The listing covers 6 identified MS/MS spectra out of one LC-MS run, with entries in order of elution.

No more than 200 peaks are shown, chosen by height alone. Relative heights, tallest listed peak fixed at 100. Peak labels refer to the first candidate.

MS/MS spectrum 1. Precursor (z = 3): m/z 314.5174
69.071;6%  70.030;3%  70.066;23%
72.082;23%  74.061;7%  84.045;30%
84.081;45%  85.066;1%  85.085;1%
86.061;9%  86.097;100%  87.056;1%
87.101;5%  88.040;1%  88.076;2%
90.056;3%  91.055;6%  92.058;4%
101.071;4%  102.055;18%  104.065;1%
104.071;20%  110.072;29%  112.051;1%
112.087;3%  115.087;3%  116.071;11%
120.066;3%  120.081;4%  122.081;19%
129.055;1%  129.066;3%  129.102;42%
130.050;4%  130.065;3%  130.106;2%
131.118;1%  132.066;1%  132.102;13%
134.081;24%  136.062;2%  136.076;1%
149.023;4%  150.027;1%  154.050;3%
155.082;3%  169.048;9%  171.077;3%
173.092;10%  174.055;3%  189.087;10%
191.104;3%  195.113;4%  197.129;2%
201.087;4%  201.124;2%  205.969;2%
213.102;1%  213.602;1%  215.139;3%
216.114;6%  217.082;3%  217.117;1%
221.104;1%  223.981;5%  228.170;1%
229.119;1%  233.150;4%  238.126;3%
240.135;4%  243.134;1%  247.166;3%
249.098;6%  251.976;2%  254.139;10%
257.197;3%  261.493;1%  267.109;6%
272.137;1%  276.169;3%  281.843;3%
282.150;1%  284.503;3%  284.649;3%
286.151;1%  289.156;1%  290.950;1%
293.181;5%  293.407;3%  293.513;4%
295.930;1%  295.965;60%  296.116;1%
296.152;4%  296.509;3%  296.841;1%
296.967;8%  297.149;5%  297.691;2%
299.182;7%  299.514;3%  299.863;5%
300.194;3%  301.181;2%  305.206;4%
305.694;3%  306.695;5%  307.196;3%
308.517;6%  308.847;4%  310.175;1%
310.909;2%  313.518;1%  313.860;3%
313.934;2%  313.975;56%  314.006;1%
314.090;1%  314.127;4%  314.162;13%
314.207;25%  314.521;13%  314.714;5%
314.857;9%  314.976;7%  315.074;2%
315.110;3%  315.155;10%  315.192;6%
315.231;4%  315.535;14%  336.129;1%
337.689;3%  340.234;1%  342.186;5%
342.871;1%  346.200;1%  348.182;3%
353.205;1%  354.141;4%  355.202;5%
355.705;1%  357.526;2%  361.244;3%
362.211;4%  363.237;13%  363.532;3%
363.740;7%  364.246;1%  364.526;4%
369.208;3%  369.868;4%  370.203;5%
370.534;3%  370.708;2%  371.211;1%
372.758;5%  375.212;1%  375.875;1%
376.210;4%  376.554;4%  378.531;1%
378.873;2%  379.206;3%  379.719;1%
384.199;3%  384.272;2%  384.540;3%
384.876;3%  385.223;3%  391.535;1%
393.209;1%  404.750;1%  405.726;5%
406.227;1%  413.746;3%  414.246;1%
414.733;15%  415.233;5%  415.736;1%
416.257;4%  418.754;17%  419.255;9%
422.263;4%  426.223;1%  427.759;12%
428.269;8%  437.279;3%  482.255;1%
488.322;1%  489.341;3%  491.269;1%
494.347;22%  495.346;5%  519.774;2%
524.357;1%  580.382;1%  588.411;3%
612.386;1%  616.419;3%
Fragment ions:
132.102 → y1+ +L
233.150 → y2+ +T
361.244 → y3+ +K
489.341 → y4+ +K
588.411 → y5+ +V
363.237 → y6++ +H
427.759 → y7++ +E
217.082 → b2+ +SE
354.141 → b3+ +H
355.202 → b6++ +VKK
405.726 → b7++ +T
215.139 → y2-H2O+
418.754 → y7-H2O++
336.129 → b3-H2O+
282.150 → b5-H2O++
346.200 → b6-H2O++
189.087 → a2+
308.517 → precursor-H2O+++
308.847 → precursor-NH3+++
314.521 → precursor+++
72.082 → Imm-V
74.061 → Imm-T
84.045 → Imm-E-H2O
84.081 → Imm-K-NH3
86.097 → Imm-L/I
102.055 → Imm-E
110.072 → Imm-H
85.085 → Imm-K-NH3 M+1
87.101 → Imm-L/I M+1
314.857 → precursor+++ M+1
355.705 → b6++ M+1
363.740 → y6++ M+1
406.227 → b7++ M+1
419.255 → y7-H2O++ M+1
Likeliest peptide: SEHVKKTL [secure, 99%]
Formula: C41H72N12O13; Share of listed intensity explained: 34%

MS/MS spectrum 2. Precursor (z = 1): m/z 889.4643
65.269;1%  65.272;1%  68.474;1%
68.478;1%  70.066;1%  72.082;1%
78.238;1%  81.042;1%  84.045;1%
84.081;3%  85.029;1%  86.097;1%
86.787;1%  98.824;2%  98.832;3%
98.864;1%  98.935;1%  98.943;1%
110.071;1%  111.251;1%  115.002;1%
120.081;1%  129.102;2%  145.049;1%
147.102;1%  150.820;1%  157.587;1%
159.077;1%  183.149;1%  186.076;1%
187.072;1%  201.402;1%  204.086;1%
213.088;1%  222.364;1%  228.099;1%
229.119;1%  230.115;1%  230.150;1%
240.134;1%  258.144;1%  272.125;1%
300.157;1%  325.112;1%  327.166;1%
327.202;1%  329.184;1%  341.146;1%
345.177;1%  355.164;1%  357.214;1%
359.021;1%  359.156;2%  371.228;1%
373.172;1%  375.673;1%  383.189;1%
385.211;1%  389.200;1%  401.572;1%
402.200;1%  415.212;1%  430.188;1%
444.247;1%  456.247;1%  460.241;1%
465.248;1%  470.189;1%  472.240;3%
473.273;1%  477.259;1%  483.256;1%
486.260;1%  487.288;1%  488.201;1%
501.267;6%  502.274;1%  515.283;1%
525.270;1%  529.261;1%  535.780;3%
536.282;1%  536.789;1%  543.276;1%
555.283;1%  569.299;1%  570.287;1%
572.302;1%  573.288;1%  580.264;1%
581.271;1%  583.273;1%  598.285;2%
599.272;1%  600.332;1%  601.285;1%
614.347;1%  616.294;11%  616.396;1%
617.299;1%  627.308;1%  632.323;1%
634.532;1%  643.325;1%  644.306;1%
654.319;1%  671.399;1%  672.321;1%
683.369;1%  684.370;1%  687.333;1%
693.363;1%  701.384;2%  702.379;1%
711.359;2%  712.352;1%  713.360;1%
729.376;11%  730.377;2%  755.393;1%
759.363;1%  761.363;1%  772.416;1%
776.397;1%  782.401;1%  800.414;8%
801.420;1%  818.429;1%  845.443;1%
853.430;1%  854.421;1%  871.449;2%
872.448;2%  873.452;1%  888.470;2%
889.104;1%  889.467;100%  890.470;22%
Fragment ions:
389.200 → y4+
632.323 → y7+ +SGV
761.363 → y8+ +E
258.144 → b2+ +KE
345.177 → b3+ +S
402.200 → b4+ +G
501.267 → b5+ +V
616.294 → b6+ +D
729.376 → b7+ +I
800.414 → b8+ +A
483.256 → b5-H2O+
598.285 → b6-H2O+
599.272 → b6-NH3+
712.352 → b7-NH3+
782.401 → b8-H2O+
230.150 → a2+
473.273 → a5+
701.384 → a7+
772.416 → a8+
871.449 → precursor-H2O+
889.467 → precursor+
229.119 → internal-DI
272.125 → internal-GVD
300.157 → internal-DIA
359.156 → internal-SGVD
373.172 → internal-ESGV
72.082 → Imm-V
84.045 → Imm-E-H2O
84.081 → Imm-K-NH3
86.097 → Imm-L/I
502.274 → b5+ M+1
617.299 → b6+ M+1
713.360 → b7-NH3+ M+1
730.377 → b7+ M+1
801.420 → b8+ M+1
890.470 → precursor+ M+1
Likeliest peptide: KESGVDIAA [secure, 99%]
Formula: C37H64N10O15; Share of listed intensity explained: 79%

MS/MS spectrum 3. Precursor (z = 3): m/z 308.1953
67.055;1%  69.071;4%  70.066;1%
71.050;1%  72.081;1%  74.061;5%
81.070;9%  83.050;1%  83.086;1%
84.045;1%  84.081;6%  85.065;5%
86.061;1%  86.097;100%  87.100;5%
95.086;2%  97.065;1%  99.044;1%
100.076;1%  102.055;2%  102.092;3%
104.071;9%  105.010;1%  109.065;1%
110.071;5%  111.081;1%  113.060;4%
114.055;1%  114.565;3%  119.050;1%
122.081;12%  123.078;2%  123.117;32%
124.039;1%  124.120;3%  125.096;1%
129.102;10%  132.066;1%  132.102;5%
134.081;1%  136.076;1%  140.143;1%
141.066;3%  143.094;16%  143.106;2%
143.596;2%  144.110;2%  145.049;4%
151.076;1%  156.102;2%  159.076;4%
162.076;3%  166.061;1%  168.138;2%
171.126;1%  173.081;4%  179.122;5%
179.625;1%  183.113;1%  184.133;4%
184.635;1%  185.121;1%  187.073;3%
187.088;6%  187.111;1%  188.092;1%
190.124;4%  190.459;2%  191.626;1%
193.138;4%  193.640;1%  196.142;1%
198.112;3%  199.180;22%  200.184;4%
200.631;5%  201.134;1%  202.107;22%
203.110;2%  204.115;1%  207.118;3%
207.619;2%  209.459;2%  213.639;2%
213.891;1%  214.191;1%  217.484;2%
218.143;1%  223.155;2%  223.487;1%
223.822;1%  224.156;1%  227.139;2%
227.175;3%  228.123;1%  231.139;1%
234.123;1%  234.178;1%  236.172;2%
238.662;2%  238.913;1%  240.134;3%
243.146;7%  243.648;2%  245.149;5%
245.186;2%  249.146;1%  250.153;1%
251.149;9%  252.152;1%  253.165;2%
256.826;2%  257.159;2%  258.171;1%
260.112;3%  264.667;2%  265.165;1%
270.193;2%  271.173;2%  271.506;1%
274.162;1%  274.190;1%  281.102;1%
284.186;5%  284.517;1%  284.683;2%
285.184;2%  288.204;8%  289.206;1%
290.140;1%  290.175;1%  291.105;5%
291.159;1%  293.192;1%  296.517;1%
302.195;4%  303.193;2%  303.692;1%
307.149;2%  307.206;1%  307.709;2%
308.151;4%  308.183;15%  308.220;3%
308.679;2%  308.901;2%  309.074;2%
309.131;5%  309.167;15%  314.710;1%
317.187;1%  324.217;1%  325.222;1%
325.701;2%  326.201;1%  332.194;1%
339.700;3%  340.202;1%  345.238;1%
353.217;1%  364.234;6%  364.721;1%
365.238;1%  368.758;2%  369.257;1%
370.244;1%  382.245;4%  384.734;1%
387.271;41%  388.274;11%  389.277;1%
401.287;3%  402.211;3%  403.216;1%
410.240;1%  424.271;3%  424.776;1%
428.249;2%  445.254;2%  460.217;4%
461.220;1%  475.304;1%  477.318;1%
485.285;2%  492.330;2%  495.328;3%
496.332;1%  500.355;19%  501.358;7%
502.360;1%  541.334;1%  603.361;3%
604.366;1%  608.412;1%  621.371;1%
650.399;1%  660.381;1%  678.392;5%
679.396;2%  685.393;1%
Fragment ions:
132.102 → y1+ +L
245.186 → y2+ +I
382.245 → y3+ +H
191.626 → y3++
495.328 → y4+ +L
608.412 → y5+ +I
368.758 → y6++ +K
187.073 → b2+ +GE
428.249 → b4+ +KI
541.334 → b5+ +L
271.173 → b5++
678.392 → b6+ +H
339.700 → b6++
227.175 → y2-H2O+
364.234 → y3-H2O+
477.318 → y4-H2O+
424.271 → y7-H2O++
410.240 → b4-H2O+
660.381 → b6-H2O+
159.076 → a2+
650.399 → a6+
302.195 → precursor-H2O+++
492.330 → internal-KILH
84.045 → Imm-E-H2O
84.081 → Imm-K-NH3
86.097 → Imm-L/I
102.055 → Imm-E
110.071 → Imm-H
87.100 → Imm-L/I M+1
340.202 → b6++ M+1
365.238 → y3-H2O+ M+1
369.257 → y6++ M+1
424.776 → y7-H2O++ M+1
496.332 → y4+ M+1
679.396 → b6+ M+1
Likeliest peptide: GEKILHIL [secure, 98%]
Formula: C43H75N11O11; Share of listed intensity explained: 25%

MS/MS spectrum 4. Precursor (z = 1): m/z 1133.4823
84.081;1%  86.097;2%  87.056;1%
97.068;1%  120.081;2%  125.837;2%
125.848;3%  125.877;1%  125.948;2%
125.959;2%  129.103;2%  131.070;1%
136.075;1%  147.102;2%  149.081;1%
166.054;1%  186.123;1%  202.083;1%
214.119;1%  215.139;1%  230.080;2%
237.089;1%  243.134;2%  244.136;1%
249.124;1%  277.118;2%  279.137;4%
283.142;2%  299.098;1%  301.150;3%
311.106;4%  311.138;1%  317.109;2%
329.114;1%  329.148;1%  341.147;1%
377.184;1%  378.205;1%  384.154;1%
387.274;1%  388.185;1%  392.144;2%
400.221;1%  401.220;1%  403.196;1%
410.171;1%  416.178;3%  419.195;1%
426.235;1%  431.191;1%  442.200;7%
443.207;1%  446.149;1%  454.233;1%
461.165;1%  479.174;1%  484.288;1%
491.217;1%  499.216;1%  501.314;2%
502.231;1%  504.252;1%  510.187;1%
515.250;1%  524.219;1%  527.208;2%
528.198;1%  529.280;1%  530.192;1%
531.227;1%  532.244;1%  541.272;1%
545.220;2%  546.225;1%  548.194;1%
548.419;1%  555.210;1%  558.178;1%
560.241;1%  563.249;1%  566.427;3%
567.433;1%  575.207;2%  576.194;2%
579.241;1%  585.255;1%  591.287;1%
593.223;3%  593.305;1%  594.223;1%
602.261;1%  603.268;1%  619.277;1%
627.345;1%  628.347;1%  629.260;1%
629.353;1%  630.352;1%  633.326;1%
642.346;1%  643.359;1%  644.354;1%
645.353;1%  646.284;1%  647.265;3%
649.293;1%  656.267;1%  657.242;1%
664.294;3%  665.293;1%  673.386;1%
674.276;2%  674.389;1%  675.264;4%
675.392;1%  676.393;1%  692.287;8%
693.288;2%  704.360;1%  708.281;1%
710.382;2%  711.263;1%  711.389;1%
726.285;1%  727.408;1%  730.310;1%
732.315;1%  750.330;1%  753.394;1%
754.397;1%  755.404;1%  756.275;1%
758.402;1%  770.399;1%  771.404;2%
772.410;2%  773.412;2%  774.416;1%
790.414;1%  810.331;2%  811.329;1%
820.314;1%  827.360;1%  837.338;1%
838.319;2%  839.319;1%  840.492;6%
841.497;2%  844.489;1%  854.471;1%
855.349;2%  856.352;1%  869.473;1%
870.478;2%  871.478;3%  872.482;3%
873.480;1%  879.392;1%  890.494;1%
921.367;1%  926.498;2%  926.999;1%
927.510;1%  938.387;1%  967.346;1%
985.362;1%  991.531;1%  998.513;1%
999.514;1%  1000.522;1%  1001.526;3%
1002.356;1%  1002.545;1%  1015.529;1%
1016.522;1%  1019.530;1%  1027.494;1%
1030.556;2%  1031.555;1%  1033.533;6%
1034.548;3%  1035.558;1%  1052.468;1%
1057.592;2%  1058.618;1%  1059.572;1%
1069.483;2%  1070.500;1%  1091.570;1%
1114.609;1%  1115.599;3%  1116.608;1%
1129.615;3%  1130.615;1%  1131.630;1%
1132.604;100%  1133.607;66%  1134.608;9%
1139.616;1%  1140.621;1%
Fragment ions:
279.137 → y2+ +M[Oxidation]L
442.200 → y3+ +Y
541.272 → y4+ +V
277.118 → b2+ +FE
392.144 → b3+ +D
479.174 → b4+ +S
593.223 → b5+ +N
692.287 → b6+ +V
855.349 → b7+ +Y
215.139 → y2-CH4SO+
378.205 → y3-CH4SO+
461.165 → b4-H2O+
575.207 → b5-H2O+
576.194 → b5-NH3+
674.276 → b6-H2O+
675.264 → b6-NH3+
837.338 → b7-H2O+
838.319 → b7-NH3+
938.387 → b8-CH4SO+
985.362 → b8-NH3+
249.124 → a2+
664.294 → a6+
827.360 → a7+
1069.483 → precursor-CH4SO+
283.142 → internal-SNV-H2O
299.098 → internal-DSN-H2O
301.150 → internal-SNV
317.109 → internal-DSN
377.184 → internal-NVY
410.171 → internal-VYM[Oxidation]
416.178 → internal-DSNV
446.149 → internal-EDSN
524.219 → internal-NVYM[Oxidation]
86.097 → Imm-L/I
87.056 → Imm-N
120.081 → Imm-F
136.075 → Imm-Y
443.207 → y3+ M+1
594.223 → b5+ M+1
665.293 → a6+ M+1
693.288 → b6+ M+1
839.319 → b7-NH3+ M+1
856.352 → b7+ M+1
Likeliest peptide: FEDSNVYM[Oxidation]L [secure, 99%]
Formula: C50H72N10O18S; Share of listed intensity explained: 18%

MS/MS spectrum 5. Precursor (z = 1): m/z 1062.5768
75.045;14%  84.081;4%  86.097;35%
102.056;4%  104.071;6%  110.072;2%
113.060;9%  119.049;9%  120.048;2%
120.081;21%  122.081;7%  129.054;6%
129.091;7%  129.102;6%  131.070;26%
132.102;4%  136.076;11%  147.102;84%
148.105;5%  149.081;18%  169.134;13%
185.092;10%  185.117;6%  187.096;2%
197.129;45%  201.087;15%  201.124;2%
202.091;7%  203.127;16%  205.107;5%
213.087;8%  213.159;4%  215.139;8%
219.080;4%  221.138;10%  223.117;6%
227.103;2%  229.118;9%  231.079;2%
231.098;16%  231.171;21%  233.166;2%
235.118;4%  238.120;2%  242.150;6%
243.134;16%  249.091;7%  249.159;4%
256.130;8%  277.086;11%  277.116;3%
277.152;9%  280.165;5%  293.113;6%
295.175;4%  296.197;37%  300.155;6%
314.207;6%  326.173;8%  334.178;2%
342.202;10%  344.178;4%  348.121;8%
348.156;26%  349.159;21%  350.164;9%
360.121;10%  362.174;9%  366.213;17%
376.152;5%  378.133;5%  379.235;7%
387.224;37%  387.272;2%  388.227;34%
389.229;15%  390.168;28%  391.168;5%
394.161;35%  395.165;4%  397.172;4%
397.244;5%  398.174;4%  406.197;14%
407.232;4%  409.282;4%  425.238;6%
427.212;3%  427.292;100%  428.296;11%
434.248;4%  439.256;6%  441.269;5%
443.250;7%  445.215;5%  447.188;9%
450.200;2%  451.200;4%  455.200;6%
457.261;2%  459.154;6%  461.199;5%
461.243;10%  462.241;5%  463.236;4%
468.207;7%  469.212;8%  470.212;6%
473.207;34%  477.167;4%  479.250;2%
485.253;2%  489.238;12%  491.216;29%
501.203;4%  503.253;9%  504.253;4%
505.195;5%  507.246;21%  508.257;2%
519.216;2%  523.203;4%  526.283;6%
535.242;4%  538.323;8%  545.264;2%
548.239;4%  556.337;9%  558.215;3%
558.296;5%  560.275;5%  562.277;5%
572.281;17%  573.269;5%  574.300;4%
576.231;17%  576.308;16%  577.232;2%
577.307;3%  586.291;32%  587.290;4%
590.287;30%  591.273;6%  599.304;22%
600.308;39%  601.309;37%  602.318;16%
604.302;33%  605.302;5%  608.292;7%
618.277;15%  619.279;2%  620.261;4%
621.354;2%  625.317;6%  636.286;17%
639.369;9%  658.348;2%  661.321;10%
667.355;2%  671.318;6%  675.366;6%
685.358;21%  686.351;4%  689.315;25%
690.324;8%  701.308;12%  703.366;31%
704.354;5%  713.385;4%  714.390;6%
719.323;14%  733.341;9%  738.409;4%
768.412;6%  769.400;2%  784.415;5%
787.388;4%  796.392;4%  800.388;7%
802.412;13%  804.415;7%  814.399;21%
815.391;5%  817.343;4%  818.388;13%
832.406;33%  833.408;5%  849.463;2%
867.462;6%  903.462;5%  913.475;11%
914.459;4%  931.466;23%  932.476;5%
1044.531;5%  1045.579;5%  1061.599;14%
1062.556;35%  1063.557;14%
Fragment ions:
132.102 → y1+ +L
231.171 → y2+ +V
427.292 → y4+ +PV
556.337 → y5+ +E
231.098 → b2+ +TE
394.161 → b3+ +Y
507.246 → b4+ +L
636.286 → b5+ +E
733.341 → b6+ +P
832.406 → b7+ +V
213.159 → y2-H2O+
409.282 → y4-H2O+
538.323 → y5-H2O+
489.238 → b4-H2O+
618.277 → b5-H2O+
814.399 → b7-H2O+
913.475 → b8-H2O+
479.250 → a4+
608.292 → a5+
804.415 → a7+
296.197 → internal-PVV
326.173 → internal-EPV
406.197 → internal-EYL
425.238 → internal-EPVV
439.256 → internal-LEPV
503.253 → internal-YLEP
535.242 → internal-EYLE
86.097 → Imm-L/I
102.056 → Imm-E
136.076 → Imm-Y
395.165 → b3+ M+1
428.296 → y4+ M+1
504.253 → internal-YLEP M+1
619.279 → b5-H2O+ M+1
833.408 → b7+ M+1
Likeliest peptide: TEYLEPVVL [secure, 98%]
Formula: C50H79N9O16; Share of listed intensity explained: 24%

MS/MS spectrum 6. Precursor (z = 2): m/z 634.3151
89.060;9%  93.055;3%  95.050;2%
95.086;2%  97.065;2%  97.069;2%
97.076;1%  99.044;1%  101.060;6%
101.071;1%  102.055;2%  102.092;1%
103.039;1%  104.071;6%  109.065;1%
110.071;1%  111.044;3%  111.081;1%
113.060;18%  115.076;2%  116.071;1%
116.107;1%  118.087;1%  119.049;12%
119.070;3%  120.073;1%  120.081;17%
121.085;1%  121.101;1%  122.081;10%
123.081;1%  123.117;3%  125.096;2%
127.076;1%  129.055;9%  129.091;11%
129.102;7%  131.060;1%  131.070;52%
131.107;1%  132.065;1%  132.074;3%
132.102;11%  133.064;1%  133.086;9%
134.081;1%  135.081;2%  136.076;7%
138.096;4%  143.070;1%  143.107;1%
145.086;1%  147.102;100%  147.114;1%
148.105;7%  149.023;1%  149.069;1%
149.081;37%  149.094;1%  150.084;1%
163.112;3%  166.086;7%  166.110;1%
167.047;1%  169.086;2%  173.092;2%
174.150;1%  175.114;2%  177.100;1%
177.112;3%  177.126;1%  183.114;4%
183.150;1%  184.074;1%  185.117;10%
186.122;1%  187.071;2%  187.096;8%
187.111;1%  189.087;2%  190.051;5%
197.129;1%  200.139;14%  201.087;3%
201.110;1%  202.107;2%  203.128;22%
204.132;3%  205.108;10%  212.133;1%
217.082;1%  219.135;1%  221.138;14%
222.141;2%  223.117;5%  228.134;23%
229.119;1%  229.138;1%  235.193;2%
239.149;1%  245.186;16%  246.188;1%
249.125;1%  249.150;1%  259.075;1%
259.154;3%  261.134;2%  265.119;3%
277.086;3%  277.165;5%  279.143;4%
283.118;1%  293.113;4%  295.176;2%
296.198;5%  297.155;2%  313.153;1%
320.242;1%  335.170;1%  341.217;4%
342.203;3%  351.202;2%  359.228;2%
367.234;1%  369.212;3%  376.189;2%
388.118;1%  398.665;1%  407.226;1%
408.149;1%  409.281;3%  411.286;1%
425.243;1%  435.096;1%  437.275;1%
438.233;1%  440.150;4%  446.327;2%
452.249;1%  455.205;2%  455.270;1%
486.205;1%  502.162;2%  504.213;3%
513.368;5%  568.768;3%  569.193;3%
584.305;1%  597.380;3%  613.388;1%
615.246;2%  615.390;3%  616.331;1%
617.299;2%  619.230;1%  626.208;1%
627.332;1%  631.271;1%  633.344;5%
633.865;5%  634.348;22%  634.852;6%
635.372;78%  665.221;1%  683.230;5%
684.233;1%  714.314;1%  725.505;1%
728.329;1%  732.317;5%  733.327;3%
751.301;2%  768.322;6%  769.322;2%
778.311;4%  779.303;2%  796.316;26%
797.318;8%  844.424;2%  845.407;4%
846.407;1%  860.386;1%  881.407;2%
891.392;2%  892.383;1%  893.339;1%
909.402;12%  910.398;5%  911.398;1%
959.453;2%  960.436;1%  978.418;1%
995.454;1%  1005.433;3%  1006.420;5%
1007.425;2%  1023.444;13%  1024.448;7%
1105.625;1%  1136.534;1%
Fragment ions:
132.102 → y1+ +L
245.186 → y2+ +L
359.228 → y3+ +N
293.113 → b2+ +YE
440.150 → b3+ +M[Oxidation]
569.193 → b4+ +E
626.208 → b5+ +G
683.230 → b6+ +G
796.316 → b7+ +L
909.402 → b8+ +L
1023.444 → b9+ +N
1136.534 → b10+ +L
341.217 → y3-H2O+
342.203 → y3-NH3+
665.221 → b6-H2O+
732.317 → b7-CH4SO+
778.311 → b7-H2O+
845.407 → b8-CH4SO+
891.392 → b8-H2O+
959.453 → b9-CH4SO+
1005.433 → b9-H2O+
1006.420 → b9-NH3+
265.119 → a2+
768.322 → a7+
881.407 → a8+
995.454 → a9+
102.055 → Imm-E
136.076 → Imm-Y
246.188 → y2+ M+1
684.233 → b6+ M+1
733.327 → b7-CH4SO+ M+1
769.322 → a7+ M+1
797.318 → b7+ M+1
846.407 → b8-CH4SO+ M+1
910.398 → b8+ M+1
911.398 → b8+ M+2
1007.425 → b9-NH3+ M+1
1024.448 → b9+ M+1
Likeliest peptide: YEM[Oxidation]EGGLLNLL [secure, 99%]
Formula: C56H90N12O19S; Share of listed intensity explained: 20%

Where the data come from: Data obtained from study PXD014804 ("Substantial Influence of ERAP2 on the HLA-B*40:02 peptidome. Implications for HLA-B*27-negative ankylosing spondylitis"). The sample material stems from Homo sapiens. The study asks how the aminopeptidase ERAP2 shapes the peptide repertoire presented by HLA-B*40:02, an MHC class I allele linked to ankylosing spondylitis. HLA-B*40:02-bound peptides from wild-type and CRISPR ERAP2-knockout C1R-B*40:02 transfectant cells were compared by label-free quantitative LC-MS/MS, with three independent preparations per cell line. Experimental condition: strain: HMy2.C1R transfected with HLA-B*40:02; material: B lymphoblastoid cells; extract: HLA class I-bound peptides (W6/32 immunoaffinity, acid elution). No enzymatic digestion preceded the measurement of these peptides. Recorded with HCD fragmentation (instrument: Q Exactive).